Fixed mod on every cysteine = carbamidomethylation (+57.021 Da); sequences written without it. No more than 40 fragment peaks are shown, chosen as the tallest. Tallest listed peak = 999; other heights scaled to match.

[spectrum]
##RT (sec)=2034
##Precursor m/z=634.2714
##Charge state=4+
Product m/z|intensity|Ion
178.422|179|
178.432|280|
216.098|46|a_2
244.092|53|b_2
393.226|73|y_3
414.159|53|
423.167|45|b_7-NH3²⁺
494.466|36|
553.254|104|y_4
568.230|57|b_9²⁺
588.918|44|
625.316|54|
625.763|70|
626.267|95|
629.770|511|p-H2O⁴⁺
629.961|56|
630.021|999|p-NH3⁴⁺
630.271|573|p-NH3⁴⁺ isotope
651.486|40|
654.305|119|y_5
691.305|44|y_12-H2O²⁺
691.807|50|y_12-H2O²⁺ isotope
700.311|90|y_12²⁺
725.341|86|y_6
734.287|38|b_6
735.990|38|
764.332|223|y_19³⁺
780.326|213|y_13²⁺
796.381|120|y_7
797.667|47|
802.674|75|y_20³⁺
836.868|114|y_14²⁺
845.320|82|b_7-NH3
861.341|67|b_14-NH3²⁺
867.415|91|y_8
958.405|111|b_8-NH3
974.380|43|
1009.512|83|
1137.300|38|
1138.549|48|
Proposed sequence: QDSCRSQLCECDKAAATCFAR, probability 99%
Bonds covered: 12 of 20; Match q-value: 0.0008; Protein: Phospholipase A2, membrane associated (PLA2G2A, P14555); Species: Homo sapiens

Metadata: Sample organism: Homo sapiens. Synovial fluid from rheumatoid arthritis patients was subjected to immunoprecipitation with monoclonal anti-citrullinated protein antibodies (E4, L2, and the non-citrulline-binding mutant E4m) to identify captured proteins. Sample conditions: material: synovial fluid, immunoprecipitated; clinical group: rheumatoid arthritis. The digest was prepared with trypsin. Note that the data were acquired on Orbitrap Fusion Lumos with HCD fragmentation.